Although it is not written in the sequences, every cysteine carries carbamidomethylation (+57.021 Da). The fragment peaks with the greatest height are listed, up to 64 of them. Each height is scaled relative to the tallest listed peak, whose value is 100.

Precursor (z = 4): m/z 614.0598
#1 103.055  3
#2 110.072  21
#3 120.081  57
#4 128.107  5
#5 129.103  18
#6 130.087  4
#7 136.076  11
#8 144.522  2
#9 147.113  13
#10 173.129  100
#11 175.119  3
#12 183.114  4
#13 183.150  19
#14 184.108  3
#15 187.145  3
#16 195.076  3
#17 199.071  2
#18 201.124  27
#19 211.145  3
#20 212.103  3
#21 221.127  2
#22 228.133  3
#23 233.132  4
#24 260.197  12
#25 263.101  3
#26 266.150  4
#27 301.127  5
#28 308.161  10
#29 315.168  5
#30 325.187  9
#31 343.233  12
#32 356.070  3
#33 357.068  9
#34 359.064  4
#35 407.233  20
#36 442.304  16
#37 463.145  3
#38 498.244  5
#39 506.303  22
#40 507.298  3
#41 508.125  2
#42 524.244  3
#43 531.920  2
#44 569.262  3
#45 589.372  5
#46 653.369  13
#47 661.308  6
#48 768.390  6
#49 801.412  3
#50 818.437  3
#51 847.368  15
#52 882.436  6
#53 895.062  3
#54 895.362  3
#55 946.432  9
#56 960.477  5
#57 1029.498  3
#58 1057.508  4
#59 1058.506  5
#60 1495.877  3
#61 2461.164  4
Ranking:
- SINPLGGFVHYGEVTNDFVM(+15.99)LK, 0.90
Explained intensity: 75%
Bond coverage: 9 of 21
Source protein: Large ribosomal subunit protein uL3 (RPL3, P39023)
Taxon: Homo sapiens
Precursor neutral mass: 2452.210 Da
Peaks accounted for:
a2	173.129
immonium F	120.081
b2	201.124
y4	506.303
immonium H	110.072
y3	407.233
int(PL-CO)	183.150
y1-H2O	129.103
y4-CH4SO	442.304
y5	653.369
y1	147.113
y3-CH4SO	343.233
y2	260.197
immonium Y	136.076
int(INP)	325.187
y6	768.390
y7	882.436
b3	315.168
int(HY)	301.127
y5-CH4SO	589.372
b2-H2O	183.114
y1-NH3	130.087
int(NP)	212.103
b5-H2O	507.298
y7-CH4SO	818.437
int(PL)	211.145
int(NP-CO)	184.108
int(DF)	263.101
int(IN)	228.133

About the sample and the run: The sample under study is from Homo sapiens. Recorded for this sample: material: fibroblast cells; treatment: interleukin 1-beta; extract: nuclear protein fraction; method: data-dependent LC-MS/MS, Q Exactive, label-free. enzyme=trypsin. Frag. method: HCD.